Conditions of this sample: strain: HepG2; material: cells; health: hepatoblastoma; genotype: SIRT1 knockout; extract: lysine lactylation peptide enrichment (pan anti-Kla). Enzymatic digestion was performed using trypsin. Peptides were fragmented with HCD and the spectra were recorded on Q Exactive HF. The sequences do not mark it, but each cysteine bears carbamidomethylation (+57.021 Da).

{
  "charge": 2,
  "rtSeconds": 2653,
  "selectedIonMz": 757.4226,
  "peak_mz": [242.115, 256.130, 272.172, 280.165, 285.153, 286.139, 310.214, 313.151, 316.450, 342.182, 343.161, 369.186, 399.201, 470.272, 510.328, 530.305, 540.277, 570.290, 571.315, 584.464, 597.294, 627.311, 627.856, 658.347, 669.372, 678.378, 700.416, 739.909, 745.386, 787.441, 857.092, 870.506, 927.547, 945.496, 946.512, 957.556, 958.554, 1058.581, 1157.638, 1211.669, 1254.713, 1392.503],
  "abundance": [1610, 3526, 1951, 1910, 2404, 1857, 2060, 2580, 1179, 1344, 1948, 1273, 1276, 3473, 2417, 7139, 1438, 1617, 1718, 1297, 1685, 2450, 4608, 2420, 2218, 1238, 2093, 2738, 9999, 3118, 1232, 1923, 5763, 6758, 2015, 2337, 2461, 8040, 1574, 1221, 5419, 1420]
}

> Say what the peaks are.
745.386 y7 | 1058.581 y9 | 945.496 y8 | 1254.713 y11 | 627.856 y11++ | 470.272 y4 | 658.347 y6 | 510.328 int. PVLK[+72.0211] | 669.372 y12-H2O++ | 310.214 int. PVL | 272.172 y2 | 286.139 int. STP | 571.315 y5 | 242.115 b3-H2O | 1157.638 y10 | 678.378 y12++

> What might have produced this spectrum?
ASTPVLK[+72.0211]SSTPTPR (0.90)

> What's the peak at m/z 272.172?
Assignment for m/z 272.172: y2, i.e. the last 2 residues (PR), charge 1+.

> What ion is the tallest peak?
m/z 745.386 is due to y7, that is, the last 7 residues (SSTPTPR), charge 1+.

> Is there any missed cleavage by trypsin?
There are none.